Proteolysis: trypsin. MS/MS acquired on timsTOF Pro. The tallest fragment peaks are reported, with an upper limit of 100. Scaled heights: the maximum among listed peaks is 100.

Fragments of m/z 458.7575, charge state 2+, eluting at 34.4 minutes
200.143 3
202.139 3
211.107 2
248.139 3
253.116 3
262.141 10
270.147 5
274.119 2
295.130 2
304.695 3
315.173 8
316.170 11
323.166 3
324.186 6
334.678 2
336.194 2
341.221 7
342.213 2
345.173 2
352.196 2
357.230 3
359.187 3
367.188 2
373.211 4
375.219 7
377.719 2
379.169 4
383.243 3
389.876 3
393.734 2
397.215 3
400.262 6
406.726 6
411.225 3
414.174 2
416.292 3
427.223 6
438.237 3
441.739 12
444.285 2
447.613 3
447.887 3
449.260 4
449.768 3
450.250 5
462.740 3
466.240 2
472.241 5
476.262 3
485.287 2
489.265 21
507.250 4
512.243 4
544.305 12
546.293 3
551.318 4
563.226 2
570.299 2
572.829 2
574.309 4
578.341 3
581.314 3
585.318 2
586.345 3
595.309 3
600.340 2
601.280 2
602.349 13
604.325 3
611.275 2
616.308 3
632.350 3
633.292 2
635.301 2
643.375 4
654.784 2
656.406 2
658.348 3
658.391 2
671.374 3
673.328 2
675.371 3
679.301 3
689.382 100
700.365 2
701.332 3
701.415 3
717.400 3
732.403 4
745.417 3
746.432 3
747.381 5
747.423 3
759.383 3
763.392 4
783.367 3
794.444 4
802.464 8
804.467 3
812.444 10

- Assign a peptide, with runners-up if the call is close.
  NISLNIDK
How sure: 99%

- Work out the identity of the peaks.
  y2 at 262.14, y3 at 375.22, y4 at 489.27, y5 at 602.35, y6 at 689.38, y7 at 802.46, y4-NH3 at 472.24, y5-NH3 at 585.32, y6-H2O at 671.37, b2-NH3 at 211.11, b4-NH3 at 411.23, precursor-NH3²⁺ at 450.25

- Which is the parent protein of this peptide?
  Glucose-6-phosphate isomerase (pgi, A0AA37KKW3), residues 3 to 10.

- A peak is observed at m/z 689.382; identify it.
  What appears at m/z 689.382 is y6, namely the last 6 residues (SLNIDK), charge 1+.

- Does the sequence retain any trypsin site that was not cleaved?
  None were missed.